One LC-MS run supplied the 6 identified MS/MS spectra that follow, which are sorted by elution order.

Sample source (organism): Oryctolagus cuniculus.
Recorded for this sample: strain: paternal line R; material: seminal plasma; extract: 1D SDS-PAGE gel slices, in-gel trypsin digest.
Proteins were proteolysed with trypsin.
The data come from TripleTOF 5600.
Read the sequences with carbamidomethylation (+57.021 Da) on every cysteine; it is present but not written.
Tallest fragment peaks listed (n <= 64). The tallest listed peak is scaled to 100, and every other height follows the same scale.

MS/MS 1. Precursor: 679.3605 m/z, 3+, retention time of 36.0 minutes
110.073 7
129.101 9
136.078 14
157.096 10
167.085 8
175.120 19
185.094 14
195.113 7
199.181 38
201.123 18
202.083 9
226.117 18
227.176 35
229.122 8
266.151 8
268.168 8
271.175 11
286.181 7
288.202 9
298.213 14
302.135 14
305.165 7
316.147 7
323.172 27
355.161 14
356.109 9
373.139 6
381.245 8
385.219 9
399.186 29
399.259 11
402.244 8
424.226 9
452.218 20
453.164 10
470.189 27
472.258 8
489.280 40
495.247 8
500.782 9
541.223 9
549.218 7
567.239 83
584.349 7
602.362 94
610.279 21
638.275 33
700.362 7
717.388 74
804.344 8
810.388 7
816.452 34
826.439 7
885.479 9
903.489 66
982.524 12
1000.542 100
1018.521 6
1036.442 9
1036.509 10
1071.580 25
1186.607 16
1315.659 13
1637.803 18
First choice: ILATPPQEDAPSVDISNIR
Match confidence: very high, 99%
Precursor mass error: +0.5 ppm; Neutral mass: 2035.060 Da
Fragment assignments: [(175.120, "y1"), (195.113, "internal PP"), (199.181, "a2"), (201.123, "internal IS"), (202.083, "internal SN"), (226.117, "internal PQ"), (227.176, "b2"), (271.175, "y2-NH3"), (288.202, "y2"), (298.213, "b3"), (302.135, "internal SVD"), (323.172, "internal PPQ"), (355.161, "internal PQE"), (381.245, "b4-H2O"), (385.219, "y3-NH3"), (399.186, "internal PSVD"), (399.259, "b4"), (402.244, "y3"), (452.218, "internal PPQE"), (470.189, "internal PQED"), (472.258, "y4-NH3"), (489.280, "y4"), (500.782, "y9++"), (541.223, "internal PQEDA"), (567.239, "internal PPQED"), (584.349, "y5-H2O"), (602.362, "y5"), (638.275, "internal PPQEDA"), (700.362, "y6-NH3"), (717.388, "y6"), (816.452, "y7"), (885.479, "y8-H2O"), (903.489, "y8"), (982.524, "y9-H2O"), (1000.542, "y9"), (1018.521, "b10-H2O"), (1071.580, "y10"), (1186.607, "y11"), (1315.659, "y12"), (1637.803, "y15")]

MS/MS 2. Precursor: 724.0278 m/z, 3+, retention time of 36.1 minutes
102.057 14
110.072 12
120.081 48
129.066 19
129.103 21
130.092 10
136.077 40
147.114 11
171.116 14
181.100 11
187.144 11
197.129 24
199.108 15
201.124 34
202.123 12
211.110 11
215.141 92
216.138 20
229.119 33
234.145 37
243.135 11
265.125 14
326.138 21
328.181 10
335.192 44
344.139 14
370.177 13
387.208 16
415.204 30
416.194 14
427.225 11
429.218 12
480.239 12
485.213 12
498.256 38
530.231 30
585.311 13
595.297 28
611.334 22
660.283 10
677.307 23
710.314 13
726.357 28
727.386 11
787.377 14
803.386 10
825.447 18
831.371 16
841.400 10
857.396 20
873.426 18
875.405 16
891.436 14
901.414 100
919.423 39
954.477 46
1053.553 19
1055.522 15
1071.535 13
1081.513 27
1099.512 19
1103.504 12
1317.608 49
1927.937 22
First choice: EIFDSRGNPTVEVDLYTSK
Match confidence: very high, 99%
Precursor mass error: +1.2 ppm; Neutral mass: 2169.062 Da
Fragment assignments: [(102.057, "a1"), (120.081, "immonium F"), (129.103, "y1-H2O"), (136.077, "immonium Y"), (147.114, "y1"), (199.108, "internal PT"), (201.124, "internal TV"), (215.141, "a2"), (216.138, "y2-H2O"), (229.119, "internal VE"), (234.145, "y2"), (243.135, "b2"), (335.192, "y3"), (415.204, "internal SRGN"), (480.239, "y4-H2O"), (498.256, "y4"), (611.334, "y5"), (726.357, "y6"), (787.377, "b7-H2O"), (825.447, "y7"), (891.436, "a8"), (901.414, "b8-H2O"), (919.423, "b8"), (954.477, "y8"), (1053.553, "y9"), (1099.512, "b10-H2O"), (1927.937, "y17")]

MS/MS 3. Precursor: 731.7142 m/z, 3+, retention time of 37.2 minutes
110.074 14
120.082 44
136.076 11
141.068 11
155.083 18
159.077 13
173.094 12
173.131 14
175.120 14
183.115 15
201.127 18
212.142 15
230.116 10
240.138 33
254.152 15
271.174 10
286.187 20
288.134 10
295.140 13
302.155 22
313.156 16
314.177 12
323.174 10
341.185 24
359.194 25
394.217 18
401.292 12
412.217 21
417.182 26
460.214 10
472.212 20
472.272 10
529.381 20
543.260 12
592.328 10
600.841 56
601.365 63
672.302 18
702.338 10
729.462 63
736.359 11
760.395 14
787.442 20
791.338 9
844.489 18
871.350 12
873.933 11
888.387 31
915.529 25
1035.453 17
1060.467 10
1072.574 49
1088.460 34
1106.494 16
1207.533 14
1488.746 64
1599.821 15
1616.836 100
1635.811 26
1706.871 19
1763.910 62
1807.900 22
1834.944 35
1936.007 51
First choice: GTVTAFPGFDERADAEILRK
Match confidence: very high, 99%
Precursor mass error: -0.8 ppm; Neutral mass: 2192.121 Da
Fragment assignments: [(120.082, "immonium F"), (141.068, "b2-H2O"), (155.083, "internal PG"), (159.077, "b2"), (173.094, "internal TA"), (240.138, "b3-H2O"), (286.187, "y2-NH3"), (341.185, "b4-H2O"), (359.194, "b4"), (412.217, "b5-H2O"), (472.212, "internal DERA"), (529.381, "y4"), (592.328, "y10-NH3++"), (600.841, "y10++"), (729.462, "y6"), (760.395, "y13++"), (844.489, "y7"), (873.933, "y15-NH3++"), (915.529, "y8"), (1599.821, "y14-NH3"), (1616.836, "y14"), (1763.910, "y15"), (1834.944, "y16"), (1936.007, "y17")]

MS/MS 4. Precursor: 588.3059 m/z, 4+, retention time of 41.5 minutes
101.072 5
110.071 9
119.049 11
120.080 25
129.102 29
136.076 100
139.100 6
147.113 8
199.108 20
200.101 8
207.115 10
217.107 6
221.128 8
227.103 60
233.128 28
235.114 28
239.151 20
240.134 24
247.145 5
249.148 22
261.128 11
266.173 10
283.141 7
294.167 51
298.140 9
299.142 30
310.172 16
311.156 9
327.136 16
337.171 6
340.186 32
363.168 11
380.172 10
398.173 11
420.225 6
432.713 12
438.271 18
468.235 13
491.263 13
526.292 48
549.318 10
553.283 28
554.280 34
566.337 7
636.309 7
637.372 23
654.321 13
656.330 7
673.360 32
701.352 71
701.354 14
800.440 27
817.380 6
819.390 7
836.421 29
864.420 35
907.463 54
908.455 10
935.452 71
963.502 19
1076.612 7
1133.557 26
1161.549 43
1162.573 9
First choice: RHPYFYAPELLYYAQKYK
Match confidence: very high, 99%
Precursor mass error: -0.1 ppm; Neutral mass: 2349.194 Da
Fragment assignments: [(101.072, "immonium Q"), (110.071, "immonium H"), (120.080, "immonium F"), (129.102, "y1-H2O"), (136.076, "immonium Y"), (147.113, "y1"), (199.108, "internal PE-CO"), (227.103, "internal PE"), (266.173, "a2"), (294.167, "b2"), (298.140, "internal APE"), (299.142, "internal YY-CO"), (310.172, "y2"), (327.136, "internal YY"), (340.186, "internal PEL"), (363.168, "internal YAQ"), (398.173, "internal YYA"), (420.225, "internal QKY"), (432.713, "b6++"), (438.271, "y3"), (468.235, "b7++"), (491.263, "internal YAQK"), (526.292, "a4"), (554.280, "b4"), (566.337, "y4"), (637.372, "y5"), (673.360, "a5"), (701.352, "b5"), (800.440, "y6"), (836.421, "a6"), (864.420, "b6"), (907.463, "a7"), (935.452, "b7"), (963.502, "y7"), (1133.557, "a9"), (1161.549, "b9")]

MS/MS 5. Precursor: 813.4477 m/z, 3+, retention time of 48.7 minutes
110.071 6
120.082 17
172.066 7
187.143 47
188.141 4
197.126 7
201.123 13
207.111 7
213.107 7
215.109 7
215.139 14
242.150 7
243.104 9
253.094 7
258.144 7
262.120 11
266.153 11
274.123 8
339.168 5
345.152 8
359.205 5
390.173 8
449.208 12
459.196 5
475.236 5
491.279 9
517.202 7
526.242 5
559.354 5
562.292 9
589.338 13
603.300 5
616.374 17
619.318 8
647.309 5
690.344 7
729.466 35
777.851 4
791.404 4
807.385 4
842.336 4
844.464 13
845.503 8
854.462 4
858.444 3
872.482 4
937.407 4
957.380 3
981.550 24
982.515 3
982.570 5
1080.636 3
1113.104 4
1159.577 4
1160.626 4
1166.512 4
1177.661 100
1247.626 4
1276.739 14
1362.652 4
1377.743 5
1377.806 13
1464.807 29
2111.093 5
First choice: TIIGSFNGALSTVPVHDLGATVIR
Match confidence: high, 90%
Precursor mass error: -4.8 ppm; Neutral mass: 2437.321 Da
Fragment assignments: [(110.071, "immonium H"), (120.082, "immonium F"), (187.143, "a2"), (197.126, "b2-H2O"), (201.123, "internal LS"), (215.139, "b2"), (242.150, "internal GAL"), (253.094, "internal HD"), (258.144, "internal IGS"), (262.120, "internal FN"), (491.279, "y9++"), (559.354, "y5"), (589.338, "y11++"), (616.374, "y6"), (619.318, "internal PVHDLG"), (729.466, "y7"), (844.464, "y17-H2O++"), (981.550, "y9"), (1080.636, "y10"), (1160.626, "y11-NH3"), (1177.661, "y11"), (1276.739, "y12"), (1377.806, "y13"), (1464.807, "y14"), (2111.093, "y21")]

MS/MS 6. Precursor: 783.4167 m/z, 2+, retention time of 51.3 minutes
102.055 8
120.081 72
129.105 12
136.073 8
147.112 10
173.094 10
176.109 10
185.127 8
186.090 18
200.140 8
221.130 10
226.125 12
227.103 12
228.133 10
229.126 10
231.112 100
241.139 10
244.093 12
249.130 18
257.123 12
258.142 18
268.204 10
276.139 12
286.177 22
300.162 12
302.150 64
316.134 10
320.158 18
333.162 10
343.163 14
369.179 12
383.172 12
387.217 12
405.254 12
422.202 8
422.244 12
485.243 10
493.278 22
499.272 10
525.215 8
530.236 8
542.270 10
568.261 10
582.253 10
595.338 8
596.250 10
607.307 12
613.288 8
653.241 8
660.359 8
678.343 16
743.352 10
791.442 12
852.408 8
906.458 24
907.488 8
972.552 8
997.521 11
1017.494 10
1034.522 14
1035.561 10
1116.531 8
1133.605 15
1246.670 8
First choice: FTALVQDLANAFQK
Match confidence: very high, 99%
Precursor mass error: -3.9 ppm; Neutral mass: 1564.819 Da
Fragment assignments: [(120.081, "immonium F"), (147.112, "y1"), (185.127, "internal AL"), (200.140, "internal VQ-CO"), (221.130, "a2"), (228.133, "internal VQ"), (231.112, "b2-H2O"), (244.093, "internal QD"), (257.123, "internal ANA"), (258.142, "y2-NH3"), (286.177, "internal TAL"), (302.150, "b3-H2O"), (320.158, "b3"), (422.244, "y3"), (493.278, "y4"), (607.307, "y5"), (660.359, "b6"), (678.343, "y6"), (791.442, "y7"), (906.458, "y8"), (1017.494, "y9-NH3"), (1034.522, "y9"), (1133.605, "y10"), (1246.670, "y11")]